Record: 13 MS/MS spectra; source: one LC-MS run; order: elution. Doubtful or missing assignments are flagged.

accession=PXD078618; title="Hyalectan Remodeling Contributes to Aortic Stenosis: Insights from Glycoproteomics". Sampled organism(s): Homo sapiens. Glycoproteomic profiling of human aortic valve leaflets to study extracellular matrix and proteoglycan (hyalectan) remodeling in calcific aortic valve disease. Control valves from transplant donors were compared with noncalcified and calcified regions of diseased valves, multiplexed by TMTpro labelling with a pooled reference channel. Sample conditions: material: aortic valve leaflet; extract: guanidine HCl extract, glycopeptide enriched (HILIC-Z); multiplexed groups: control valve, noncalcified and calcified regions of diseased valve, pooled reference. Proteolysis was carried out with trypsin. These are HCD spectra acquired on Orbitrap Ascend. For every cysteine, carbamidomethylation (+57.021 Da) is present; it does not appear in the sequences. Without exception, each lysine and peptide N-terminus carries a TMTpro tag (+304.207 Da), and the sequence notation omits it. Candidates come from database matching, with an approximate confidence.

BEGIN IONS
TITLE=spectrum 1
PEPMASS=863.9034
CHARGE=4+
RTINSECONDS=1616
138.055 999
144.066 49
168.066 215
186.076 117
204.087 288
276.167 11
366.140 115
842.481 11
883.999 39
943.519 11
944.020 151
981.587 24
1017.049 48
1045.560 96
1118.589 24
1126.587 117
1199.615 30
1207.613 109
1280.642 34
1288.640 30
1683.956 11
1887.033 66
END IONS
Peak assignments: 276.167 -> y2, 981.587 -> b3, 138.055 -> HexNAc fragment, 144.066 -> HexNAc fragment, 168.066 -> HexNAc-2H2O, 186.076 -> HexNAc-H2O, 204.087 -> HexNAc, 366.140 -> HexHexNAc, 842.481 -> Y0++, 944.020 -> Y1++, 1017.049 -> Y1+Fuc++, 1045.560 -> Y2++, 1118.589 -> Y2+Fuc++, 1126.587 -> Y3++, 1207.613 -> Y4++, 1288.640 -> Y5++, 1683.956 -> Y0, 1887.033 -> Y1
What it could be: {"KEDALN(+1768.64)ETR": 0.90}
PTMs: an N-glycan of composition HexNAc4Hex5Fuc1 on N6 | Share of listed intensity explained: 96% | Protein's organism: Homo sapiens | Neutral mass: 3451.584 Da

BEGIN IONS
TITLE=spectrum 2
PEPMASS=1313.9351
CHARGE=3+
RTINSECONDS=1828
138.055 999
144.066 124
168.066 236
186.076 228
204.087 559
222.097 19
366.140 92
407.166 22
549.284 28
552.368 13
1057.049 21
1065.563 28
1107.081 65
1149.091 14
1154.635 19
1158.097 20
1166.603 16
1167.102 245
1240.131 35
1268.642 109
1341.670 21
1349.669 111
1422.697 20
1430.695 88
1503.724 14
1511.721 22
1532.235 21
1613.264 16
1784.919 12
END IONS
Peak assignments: 552.368 -> y2, 1154.635 -> y7, 549.284 -> b2, 138.055 -> HexNAc fragment, 144.066 -> HexNAc fragment, 168.066 -> HexNAc-2H2O, 186.076 -> HexNAc-H2O, 204.087 -> HexNAc, 366.140 -> HexHexNAc, 1065.563 -> Y0++, 1167.102 -> Y1++, 1240.131 -> Y1+Fuc++, 1268.642 -> Y2++, 1341.670 -> Y2+Fuc++, 1349.669 -> Y3++, 1430.695 -> Y4++, 1511.721 -> Y5++
What it could be: {"EDALN(+1809.67)ETRESETK": 0.90}
PTMs: an N-glycan of composition HexNAc5Hex4Fuc1 on N5 | Share of listed intensity explained: 92% | Protein's organism: Homo sapiens | Neutral mass: 3938.783 Da

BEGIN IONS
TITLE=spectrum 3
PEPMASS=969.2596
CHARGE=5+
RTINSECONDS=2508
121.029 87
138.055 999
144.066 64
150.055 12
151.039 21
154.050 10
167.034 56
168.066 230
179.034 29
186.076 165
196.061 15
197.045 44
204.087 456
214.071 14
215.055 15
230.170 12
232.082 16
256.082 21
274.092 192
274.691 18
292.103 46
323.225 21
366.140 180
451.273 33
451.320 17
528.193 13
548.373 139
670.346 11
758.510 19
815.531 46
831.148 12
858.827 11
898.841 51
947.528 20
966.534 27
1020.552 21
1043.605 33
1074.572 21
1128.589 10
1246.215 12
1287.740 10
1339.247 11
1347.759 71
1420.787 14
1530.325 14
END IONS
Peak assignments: 451.320 -> y1, 548.373 -> y2, 274.691 -> y2++, 758.510 -> y4, 815.531 -> y5, 451.273 -> b5-H2O++, 138.055 -> HexNAc fragment, 144.066 -> HexNAc fragment, 168.066 -> HexNAc-2H2O, 186.076 -> HexNAc-H2O, 204.087 -> HexNAc, 274.092 -> NeuAc-H2O, 292.103 -> NeuAc, 366.140 -> HexHexNAc, 528.193 -> Hex2HexNAc, 831.148 -> Y0+++, 898.841 -> Y1+++, 947.528 -> Y1+Fuc+++, 966.534 -> Y2+++, 1020.552 -> Y3+++, 1074.572 -> Y4+++, 1128.589 -> Y5+++, 1246.215 -> Y0++, 1347.759 -> Y1++, 1420.787 -> Y1+Fuc++, 1530.325 -> Y3++
What it could be: {"LHINHNN(+2350.83)LTESVGPLPK": 0.90}
PTMs: an N-glycan of composition HexNAc4Hex5Fuc1NeuAc2 on N7 | Share of listed intensity explained: 87% | Protein's organism: Homo sapiens | Neutral mass: 4841.262 Da

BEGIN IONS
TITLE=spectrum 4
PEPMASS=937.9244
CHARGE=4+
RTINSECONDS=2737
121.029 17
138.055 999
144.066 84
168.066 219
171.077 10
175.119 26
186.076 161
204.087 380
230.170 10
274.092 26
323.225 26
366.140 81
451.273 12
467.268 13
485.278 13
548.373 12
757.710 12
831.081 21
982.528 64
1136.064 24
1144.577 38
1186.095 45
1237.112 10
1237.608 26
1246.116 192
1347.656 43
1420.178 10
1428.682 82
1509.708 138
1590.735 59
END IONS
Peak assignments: none
What it could be: unknown
Neutral mass: 3747.668 Da

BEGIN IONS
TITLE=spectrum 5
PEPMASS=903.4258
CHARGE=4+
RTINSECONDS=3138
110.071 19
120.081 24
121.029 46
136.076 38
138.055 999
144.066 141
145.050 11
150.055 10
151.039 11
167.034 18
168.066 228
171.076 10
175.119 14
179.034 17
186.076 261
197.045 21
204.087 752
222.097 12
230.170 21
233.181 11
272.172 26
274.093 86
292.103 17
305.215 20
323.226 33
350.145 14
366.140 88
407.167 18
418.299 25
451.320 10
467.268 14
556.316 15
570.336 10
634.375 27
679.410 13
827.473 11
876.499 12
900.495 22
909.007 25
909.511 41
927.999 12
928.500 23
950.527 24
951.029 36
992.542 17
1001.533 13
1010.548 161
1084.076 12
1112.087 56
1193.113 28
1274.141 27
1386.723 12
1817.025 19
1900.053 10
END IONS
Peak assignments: 175.119 -> y1, 272.172 -> y2, 570.336 -> y5, 827.473 -> y8, 418.299 -> b1, 634.375 -> b3, 876.499 -> b5, 138.055 -> HexNAc fragment, 144.066 -> HexNAc fragment, 168.066 -> HexNAc-2H2O, 186.076 -> HexNAc-H2O, 204.087 -> HexNAc, 274.093 -> NeuAc-H2O, 292.103 -> NeuAc, 366.140 -> HexHexNAc, 909.007 -> Y0++, 1010.548 -> Y1++, 1112.087 -> Y2++, 1193.113 -> Y3++, 1274.141 -> Y4++, 1817.025 -> Y0, 305.215 -> intact tag, 909.511 -> Y0++ isotope
What it could be: {"ITDIEN(+1792.65)GSLANIPR picked at isotope +1": 0.90}
PTMs: an N-glycan of composition HexNAc5Hex3NeuAc1 on N6 | Share of listed intensity explained: 84% | Protein's organism: Homo sapiens | Neutral mass: 3609.674 Da (M+1 peak)

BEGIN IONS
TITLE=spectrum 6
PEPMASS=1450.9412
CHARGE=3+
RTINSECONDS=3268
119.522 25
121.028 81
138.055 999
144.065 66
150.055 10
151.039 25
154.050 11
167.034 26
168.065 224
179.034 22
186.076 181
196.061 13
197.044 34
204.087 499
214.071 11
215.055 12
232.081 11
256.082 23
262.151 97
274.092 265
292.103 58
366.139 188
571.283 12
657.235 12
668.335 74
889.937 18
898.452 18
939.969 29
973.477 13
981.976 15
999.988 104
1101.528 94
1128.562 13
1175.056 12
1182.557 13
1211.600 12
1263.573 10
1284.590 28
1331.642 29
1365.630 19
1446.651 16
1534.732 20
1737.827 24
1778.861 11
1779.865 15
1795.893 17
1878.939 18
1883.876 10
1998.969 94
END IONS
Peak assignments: 262.151 -> y2, 571.283 -> y5, 668.335 -> y6, 973.477 -> y9, 1101.528 -> y10, 1128.562 -> b7, 1534.732 -> b11, 138.055 -> HexNAc fragment, 144.065 -> HexNAc fragment, 168.065 -> HexNAc-2H2O, 186.076 -> HexNAc-H2O, 204.087 -> HexNAc, 274.092 -> NeuAc-H2O, 292.103 -> NeuAc, 366.139 -> HexHexNAc, 657.235 -> HexHexNAcNeuAc, 898.452 -> Y0++, 999.988 -> Y1++, 1182.557 -> Y3++, 1263.573 -> Y4++, 1795.893 -> Y0, 1998.969 -> Y1
What it could be: {"FENQTGFPPPDSR with an N-glycan of about 2555 Da, composition not settled": 0.90}
Neutral mass: 4349.802 Da

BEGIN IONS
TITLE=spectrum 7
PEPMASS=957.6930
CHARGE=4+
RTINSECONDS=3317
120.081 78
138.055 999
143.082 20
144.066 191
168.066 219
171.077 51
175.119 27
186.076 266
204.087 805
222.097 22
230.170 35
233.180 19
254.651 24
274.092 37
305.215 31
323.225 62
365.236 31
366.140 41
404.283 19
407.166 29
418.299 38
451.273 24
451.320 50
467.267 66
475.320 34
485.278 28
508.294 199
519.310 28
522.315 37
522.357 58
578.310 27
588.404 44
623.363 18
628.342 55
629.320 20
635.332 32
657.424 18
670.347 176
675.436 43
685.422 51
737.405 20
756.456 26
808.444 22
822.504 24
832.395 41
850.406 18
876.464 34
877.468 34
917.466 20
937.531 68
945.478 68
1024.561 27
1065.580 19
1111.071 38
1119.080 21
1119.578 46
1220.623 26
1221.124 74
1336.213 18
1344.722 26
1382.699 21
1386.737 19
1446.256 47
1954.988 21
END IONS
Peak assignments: 451.320 -> y1, 522.357 -> y2, 685.422 -> y3, 756.456 -> y4, 404.283 -> b1, 519.310 -> b2, 876.464 -> b5, 138.055 -> HexNAc fragment, 144.066 -> HexNAc fragment, 168.066 -> HexNAc-2H2O, 186.076 -> HexNAc-H2O, 204.087 -> HexNAc, 366.140 -> HexHexNAc, 1119.080 -> Y0++, 1220.623 -> Y1++, 120.081 -> Imm-F, 305.215 -> intact tag, 877.468 -> b5 isotope, 1119.578 -> Y0++ isotope
What it could be: {"VDLEDFENNTAYAK with an N-glycan of about 1591 Da, composition not settled": 0.90}
Neutral mass: 3826.743 Da

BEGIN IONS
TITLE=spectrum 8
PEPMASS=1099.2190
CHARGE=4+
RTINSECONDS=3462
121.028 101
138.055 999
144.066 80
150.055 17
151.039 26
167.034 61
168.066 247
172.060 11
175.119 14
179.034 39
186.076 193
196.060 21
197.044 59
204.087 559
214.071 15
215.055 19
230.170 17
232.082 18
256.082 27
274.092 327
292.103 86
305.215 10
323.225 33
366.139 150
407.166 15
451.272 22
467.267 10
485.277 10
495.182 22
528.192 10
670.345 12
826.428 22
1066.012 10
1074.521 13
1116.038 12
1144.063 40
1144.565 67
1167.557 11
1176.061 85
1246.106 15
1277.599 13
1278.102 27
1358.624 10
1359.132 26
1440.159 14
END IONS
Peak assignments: none
What it could be: none found
Neutral mass: 4392.847 Da

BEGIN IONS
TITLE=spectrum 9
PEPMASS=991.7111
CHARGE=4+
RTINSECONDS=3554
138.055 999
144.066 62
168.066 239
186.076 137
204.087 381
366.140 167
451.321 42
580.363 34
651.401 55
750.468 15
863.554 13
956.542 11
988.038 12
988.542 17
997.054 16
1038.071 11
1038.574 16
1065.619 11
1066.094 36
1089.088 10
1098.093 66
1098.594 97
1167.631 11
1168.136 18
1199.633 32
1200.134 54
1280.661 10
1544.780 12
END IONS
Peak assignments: 451.321 -> y1, 580.363 -> y2, 651.401 -> y3, 750.468 -> y4, 863.554 -> y5, 1065.619 -> y7, 138.055 -> HexNAc fragment, 144.066 -> HexNAc fragment, 168.066 -> HexNAc-2H2O, 186.076 -> HexNAc-H2O, 204.087 -> HexNAc, 366.140 -> HexHexNAc, 1098.093 -> Y1++, 1199.633 -> Y2++, 1280.661 -> Y3++, 1098.594 -> Y1++ isotope, 1200.134 -> Y2++ isotope
What it could be: {"NM(+15.99)TLFSDLVAEK plus an N-glycan near 1972 Da; its composition is open": 0.90}
Neutral mass: 3962.815 Da

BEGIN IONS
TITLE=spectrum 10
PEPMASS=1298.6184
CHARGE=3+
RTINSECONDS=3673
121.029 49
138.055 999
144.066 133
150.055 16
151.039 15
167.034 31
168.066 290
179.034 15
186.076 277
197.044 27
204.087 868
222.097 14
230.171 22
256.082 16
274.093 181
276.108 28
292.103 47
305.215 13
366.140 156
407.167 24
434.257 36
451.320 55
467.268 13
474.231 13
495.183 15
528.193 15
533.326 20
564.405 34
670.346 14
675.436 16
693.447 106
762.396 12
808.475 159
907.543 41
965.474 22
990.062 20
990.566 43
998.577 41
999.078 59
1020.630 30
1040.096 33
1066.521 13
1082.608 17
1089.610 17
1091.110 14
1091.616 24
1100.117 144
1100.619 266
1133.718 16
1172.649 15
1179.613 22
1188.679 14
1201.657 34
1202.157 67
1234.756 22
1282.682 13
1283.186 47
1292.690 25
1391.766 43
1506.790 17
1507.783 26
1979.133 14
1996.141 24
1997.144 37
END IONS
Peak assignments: none
What it could be: no peptide assigned
Neutral mass: 3892.833 Da

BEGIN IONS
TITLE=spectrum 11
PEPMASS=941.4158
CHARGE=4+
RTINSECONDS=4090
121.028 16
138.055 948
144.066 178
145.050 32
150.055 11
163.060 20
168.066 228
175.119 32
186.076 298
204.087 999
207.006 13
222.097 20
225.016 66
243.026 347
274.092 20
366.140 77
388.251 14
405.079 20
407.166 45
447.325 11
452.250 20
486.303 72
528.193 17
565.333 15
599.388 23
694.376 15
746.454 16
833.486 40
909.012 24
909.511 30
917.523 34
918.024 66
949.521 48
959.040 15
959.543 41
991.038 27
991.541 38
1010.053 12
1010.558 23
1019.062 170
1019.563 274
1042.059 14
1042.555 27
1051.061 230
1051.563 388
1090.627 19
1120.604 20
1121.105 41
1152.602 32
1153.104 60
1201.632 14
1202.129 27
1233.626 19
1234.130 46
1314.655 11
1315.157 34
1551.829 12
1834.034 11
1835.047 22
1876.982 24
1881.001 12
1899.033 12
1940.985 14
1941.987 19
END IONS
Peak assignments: 175.119 -> y1, 486.303 -> y4, 599.388 -> y5, 746.454 -> y6, 833.486 -> y7, 1090.627 -> y10, 452.250 -> b1, 565.333 -> b2, 694.376 -> b3, 138.055 -> HexNAc fragment, 144.066 -> HexNAc fragment, 168.066 -> HexNAc-2H2O, 186.076 -> HexNAc-H2O, 204.087 -> HexNAc, 366.140 -> HexHexNAc, 528.193 -> Hex2HexNAc, 949.521 -> Y0++, 1051.061 -> Y1++, 1233.626 -> Y3++, 1314.655 -> Y4++, 1051.563 -> Y1++ isotope, 1234.130 -> Y3++ isotope, 1315.157 -> Y4++ isotope
What it could be: {"M(+15.99)IENGSLSFLPTLR plus an N-glycan near 1865 Da; its composition is open": 0.90}
Neutral mass: 3761.634 Da

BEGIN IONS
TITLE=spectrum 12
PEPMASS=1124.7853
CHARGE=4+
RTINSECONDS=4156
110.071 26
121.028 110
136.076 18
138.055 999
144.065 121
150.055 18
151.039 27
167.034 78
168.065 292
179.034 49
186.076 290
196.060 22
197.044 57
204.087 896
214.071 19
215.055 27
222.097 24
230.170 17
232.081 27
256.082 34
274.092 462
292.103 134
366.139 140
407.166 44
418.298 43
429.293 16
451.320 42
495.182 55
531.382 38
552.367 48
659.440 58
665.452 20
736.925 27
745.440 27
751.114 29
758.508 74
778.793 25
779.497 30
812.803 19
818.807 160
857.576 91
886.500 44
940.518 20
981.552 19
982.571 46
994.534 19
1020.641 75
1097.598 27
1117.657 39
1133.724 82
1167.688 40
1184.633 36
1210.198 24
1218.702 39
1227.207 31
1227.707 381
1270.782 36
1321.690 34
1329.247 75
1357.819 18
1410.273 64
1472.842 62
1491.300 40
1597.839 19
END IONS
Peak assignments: none
What it could be: not identified
Neutral mass: 4495.112 Da

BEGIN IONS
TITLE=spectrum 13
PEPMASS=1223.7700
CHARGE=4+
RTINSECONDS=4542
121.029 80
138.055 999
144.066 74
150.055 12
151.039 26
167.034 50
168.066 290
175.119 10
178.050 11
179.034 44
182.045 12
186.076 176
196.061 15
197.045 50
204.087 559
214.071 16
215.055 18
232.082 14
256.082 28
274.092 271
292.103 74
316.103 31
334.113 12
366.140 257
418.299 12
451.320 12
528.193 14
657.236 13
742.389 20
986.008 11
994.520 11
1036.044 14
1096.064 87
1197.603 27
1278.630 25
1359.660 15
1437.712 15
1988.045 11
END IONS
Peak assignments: 175.119 -> y1, 742.389 -> y5, 418.299 -> b1, 138.055 -> HexNAc fragment, 144.066 -> HexNAc fragment, 168.066 -> HexNAc-2H2O, 186.076 -> HexNAc-H2O, 204.087 -> HexNAc, 274.092 -> NeuAc-H2O, 292.103 -> NeuAc, 366.140 -> HexHexNAc, 528.193 -> Hex2HexNAc, 657.236 -> HexHexNAcNeuAc, 994.520 -> Y0++, 1096.064 -> Y1++, 1197.603 -> Y2++, 1278.630 -> Y3++, 1359.660 -> Y4++, 1988.045 -> Y0
What it could be: {"LAN(+2902.03)LTQGEDQYYLR picked at isotope +2": 0.90}
PTMs: an N-glycan of composition HexNAc6Hex5NeuAc3 on N3 | Share of listed intensity explained: 86% | Protein's organism: Homo sapiens | Neutral mass: 4891.051 Da (M+2 peak)